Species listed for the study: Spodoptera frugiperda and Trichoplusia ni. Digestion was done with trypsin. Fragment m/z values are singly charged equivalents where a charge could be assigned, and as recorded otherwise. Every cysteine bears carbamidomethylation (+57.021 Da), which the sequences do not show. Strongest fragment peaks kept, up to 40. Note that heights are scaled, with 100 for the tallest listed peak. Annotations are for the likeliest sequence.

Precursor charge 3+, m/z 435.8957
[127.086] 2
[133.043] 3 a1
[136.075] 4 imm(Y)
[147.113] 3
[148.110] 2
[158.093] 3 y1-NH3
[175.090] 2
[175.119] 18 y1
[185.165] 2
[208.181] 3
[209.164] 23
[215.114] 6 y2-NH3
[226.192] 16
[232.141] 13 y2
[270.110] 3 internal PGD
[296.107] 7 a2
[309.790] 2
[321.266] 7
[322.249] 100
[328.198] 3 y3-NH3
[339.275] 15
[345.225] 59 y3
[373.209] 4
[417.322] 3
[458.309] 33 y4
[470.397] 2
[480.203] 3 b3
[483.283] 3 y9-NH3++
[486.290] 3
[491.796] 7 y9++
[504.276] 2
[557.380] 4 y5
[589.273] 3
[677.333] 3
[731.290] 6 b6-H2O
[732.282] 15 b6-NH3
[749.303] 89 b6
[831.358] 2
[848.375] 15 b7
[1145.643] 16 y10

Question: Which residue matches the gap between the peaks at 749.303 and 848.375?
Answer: The gap amounts to 99.072; the matching residue is valine (V) at residue mass 99.068.

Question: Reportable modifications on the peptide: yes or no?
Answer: No.

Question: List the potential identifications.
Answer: CYRPGDVILGR [0.99]

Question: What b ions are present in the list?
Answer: b3, b6 and b7.

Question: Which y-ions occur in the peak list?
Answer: y1, y2, y3, y4, y5, y9 and y10.

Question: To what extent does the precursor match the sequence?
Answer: Taking 435.8959 as the calculated m/z, the error equals -0.5 ppm.

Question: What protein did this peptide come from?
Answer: Exosome complex component CSL4 (LOC113495446, A0A7E5VNQ6, Trichoplusia ni), residues 127 to 137.